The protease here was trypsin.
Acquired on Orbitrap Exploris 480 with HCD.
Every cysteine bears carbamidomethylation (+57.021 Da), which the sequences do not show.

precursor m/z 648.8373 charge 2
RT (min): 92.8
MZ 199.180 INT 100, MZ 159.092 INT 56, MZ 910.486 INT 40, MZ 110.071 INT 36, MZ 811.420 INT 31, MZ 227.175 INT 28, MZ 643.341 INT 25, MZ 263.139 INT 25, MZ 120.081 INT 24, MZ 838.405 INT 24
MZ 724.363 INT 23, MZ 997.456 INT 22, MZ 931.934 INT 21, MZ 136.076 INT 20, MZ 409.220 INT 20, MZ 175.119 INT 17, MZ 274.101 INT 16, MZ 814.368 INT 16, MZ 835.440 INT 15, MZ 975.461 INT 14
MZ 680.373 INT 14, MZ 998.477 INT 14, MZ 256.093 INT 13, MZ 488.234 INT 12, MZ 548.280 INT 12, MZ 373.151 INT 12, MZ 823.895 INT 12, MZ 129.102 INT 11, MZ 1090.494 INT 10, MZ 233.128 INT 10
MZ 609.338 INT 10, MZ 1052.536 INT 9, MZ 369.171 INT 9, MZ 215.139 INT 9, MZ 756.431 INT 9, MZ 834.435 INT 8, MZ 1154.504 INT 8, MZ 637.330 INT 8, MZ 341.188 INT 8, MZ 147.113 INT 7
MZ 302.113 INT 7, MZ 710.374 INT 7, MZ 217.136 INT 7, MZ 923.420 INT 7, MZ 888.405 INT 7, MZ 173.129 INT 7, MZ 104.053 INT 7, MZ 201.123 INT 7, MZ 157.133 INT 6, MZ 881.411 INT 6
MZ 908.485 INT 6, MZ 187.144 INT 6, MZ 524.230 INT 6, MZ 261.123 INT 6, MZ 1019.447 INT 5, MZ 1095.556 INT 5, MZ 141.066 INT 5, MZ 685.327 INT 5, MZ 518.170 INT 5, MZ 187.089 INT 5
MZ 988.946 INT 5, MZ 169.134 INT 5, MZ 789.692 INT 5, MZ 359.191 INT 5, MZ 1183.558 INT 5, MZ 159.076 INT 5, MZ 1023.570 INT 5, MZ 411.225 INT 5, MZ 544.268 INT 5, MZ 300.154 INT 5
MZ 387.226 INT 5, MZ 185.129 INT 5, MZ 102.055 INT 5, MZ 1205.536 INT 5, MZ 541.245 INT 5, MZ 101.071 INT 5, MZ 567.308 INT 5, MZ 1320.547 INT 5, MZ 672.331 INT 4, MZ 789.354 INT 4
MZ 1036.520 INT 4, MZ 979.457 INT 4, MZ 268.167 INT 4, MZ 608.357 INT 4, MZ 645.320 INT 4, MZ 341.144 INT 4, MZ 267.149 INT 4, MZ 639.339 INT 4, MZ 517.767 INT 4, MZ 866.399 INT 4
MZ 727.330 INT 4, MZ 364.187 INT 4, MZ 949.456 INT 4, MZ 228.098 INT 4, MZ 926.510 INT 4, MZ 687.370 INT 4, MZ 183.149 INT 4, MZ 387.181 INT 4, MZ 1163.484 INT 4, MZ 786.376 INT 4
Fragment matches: 147.11 (y1), 411.23 (y3), 639.34 (y5), 710.37 (y6), 811.42 (y7), 910.49 (y8), 1023.57 (y9), 274.10 (b3), 387.18 (b4), 129.10 (y1-H2O), 256.09 (b3-H2O), 369.17 (b4-H2O), 359.19 (a4), 136.08 (imm(Y))
Rank 1: N(deam)GTIVTADLTYK
Assignment confidence: highly likely
Modified residues: deamidation on N1
Formula: C57H93N13O21
Error: -0.7 ppm
Intensity explained: 16%
Cleavages seen: 7 of 11
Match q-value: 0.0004
Residues the ladder does not order: N1-T3, D8-L9, T10-Y11